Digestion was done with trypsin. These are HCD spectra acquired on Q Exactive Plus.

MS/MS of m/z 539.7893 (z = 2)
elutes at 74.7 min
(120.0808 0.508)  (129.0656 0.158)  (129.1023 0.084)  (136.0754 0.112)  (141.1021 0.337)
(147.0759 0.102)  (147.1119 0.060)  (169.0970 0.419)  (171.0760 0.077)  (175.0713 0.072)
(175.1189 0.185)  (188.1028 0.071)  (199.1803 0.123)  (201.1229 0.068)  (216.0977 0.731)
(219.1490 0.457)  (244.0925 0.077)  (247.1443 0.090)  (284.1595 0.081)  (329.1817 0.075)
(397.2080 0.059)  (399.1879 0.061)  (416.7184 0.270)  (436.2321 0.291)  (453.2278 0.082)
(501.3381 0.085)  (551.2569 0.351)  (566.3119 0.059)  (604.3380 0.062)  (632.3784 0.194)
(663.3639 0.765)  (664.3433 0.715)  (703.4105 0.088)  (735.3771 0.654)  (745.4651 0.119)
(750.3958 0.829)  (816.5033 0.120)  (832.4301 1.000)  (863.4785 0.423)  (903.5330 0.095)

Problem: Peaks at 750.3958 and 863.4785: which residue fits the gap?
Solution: Subtraction gives 113.0827, which matches the residue mass of leucine or isoleucine (L/I) (113.0841).

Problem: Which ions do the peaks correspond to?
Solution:
y1 +R 175.12
y3 +FM 453.23
y4 +I 566.31
y5 +P 663.36
y6 +S 750.40
y7 +I 863.48
b2 +TN 216.10
b3 +I 329.18
b4-NH3 399.19
a2 188.10
F immonium 120.08

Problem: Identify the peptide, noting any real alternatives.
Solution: TNISPIFMR (very high, 98%)

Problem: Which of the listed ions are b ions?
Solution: b2 and b3.

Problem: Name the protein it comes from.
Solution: Fatty acid metabolism regulator protein (fadR, Q9KQU8), residues 106 to 114.

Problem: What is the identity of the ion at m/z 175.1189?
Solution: m/z 175.1189 represents y1, namely the last residue (R), charge 1+.

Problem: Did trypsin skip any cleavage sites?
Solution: The peptide contains none.